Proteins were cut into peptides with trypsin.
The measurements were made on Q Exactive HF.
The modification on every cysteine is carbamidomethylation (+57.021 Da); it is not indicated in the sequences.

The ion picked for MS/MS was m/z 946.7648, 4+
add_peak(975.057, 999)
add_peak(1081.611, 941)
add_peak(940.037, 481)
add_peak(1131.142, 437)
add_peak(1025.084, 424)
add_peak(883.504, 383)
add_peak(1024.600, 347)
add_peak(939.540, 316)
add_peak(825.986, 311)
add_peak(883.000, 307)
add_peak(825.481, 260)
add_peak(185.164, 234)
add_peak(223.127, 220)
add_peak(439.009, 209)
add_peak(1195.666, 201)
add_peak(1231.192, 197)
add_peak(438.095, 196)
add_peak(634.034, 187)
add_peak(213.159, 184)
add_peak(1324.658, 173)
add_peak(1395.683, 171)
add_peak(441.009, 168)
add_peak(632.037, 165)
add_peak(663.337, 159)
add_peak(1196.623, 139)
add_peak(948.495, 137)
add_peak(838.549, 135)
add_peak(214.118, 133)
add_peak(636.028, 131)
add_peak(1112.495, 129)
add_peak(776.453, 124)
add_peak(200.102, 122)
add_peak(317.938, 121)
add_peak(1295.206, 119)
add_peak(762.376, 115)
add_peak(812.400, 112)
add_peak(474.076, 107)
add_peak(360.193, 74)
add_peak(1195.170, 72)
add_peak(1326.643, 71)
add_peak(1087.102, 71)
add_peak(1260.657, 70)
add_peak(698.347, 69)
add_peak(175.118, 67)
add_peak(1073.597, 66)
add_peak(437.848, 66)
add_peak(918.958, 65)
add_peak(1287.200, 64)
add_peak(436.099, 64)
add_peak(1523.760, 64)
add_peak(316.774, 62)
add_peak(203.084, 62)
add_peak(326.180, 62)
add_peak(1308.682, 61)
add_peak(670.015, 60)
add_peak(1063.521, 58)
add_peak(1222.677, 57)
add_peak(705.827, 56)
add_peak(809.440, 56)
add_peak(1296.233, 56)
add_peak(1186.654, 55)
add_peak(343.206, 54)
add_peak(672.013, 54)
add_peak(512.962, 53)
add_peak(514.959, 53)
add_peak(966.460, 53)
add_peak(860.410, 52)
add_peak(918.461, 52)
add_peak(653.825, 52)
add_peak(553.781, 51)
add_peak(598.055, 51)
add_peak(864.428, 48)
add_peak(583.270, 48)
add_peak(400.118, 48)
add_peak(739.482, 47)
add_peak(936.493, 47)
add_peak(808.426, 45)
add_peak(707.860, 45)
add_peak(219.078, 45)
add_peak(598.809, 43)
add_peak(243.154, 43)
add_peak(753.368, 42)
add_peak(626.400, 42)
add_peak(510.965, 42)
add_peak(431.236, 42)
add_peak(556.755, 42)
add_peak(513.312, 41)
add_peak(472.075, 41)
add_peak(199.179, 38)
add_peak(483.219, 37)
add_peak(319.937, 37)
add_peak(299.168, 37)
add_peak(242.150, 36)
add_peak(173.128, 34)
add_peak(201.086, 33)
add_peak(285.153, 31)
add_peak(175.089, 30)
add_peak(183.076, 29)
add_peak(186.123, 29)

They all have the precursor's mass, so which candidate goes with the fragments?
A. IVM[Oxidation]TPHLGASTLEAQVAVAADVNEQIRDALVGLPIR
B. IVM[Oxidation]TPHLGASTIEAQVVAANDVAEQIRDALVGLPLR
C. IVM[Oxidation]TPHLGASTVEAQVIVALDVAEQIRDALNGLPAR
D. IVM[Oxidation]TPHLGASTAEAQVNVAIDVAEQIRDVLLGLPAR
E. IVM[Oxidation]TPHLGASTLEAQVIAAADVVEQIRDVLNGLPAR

(D)

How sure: 99%
Fragment ions:
- y1 +R, 175.118
- y3 +PA, 343.206
- y5 +GL, 513.312
- y6 +L, 626.400
- y7 +L, 739.482
- y8 +V, 838.549
- y15^2, 825.481
- y16^2 +D, 883.000
- y17^2 +I, 939.540
- y18^2 +A, 975.057
- y19^2 +V, 1024.600
- y20^2 +N, 1081.611
- y21^2 +V, 1131.142
- y22^2 +Q, 1195.170
- y24^2 +EA, 1295.206
- b2 +IV, 213.159
- b3 +M[Oxidation], 360.193
- b7, 808.426
- b9 +GA, 936.493
- b13, 1324.658
- b14 +A, 1395.683
- b14^2, 698.347
- b15 +Q, 1523.760
- b15^2, 762.376
- b18^2 +VNV, 918.461
- y3-17, 326.180
- y22-17^2, 1186.654
- b11-18^2, 553.781
- b13-64, 1260.657
- b13-18^2, 653.825
- b15-18^2, 753.368
- b17-17^2, 860.410
- a2, 185.164
- int. AE-18, 183.076
- int. VN-28, 186.123
- int. AQ, 200.102
- int. AE, 201.086
- int. VN, 214.118
- int. QI, 242.150
- int. NVA, 285.153
- int. AQV, 299.168
- y15^2 M+1, 825.986
- y16^2 M+1, 883.504
- b18^2 M+1, 918.958
- y17^2 M+1, 940.037
- y22^2 M+1, 1195.666